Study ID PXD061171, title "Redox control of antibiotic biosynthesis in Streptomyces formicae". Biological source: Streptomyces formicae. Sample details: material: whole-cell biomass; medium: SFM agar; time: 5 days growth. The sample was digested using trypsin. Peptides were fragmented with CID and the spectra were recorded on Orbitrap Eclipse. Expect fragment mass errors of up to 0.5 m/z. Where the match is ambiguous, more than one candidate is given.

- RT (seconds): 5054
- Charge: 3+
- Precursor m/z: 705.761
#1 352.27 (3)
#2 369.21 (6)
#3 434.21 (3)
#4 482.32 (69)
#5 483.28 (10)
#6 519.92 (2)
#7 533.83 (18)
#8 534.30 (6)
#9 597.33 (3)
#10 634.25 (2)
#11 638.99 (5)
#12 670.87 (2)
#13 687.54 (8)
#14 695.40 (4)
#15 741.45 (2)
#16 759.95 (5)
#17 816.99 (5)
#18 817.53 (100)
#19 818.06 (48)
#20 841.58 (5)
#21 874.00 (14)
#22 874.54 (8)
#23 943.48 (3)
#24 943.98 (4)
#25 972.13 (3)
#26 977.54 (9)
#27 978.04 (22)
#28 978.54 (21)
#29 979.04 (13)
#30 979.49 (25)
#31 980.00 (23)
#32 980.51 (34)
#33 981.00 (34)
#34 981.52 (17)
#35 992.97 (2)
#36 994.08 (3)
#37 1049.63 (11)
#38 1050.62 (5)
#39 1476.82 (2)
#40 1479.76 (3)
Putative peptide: [+304.2071]-ESLK[+304.2071]PLLEDLPPR (confident)
PTMs: a TMTpro tag on the N-terminus and a TMTpro tag on K4
Formula: C84[13C]14H165N19[15N]4O27
Calculated monoisotopic mass: 2114.2596 Da
Backbone bonds with an ion: 8 of 12
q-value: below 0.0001
Measured neutral mass: 2114.261 Da
Annotation:
y3+: 369.21
y4+: 482.32
y5+: 597.33
y9+: 1049.63
y10++: 741.45
y12++: 841.58
b1+: 434.21
b3+: 634.25
b4++: 533.83
b6++: 638.99
b7++: 695.40
b8++: 759.95
b9++: 817.53
b10++: 874.00
y3-NH3+: 352.27
y4+ isotope: 483.28
y9+ isotope: 1050.62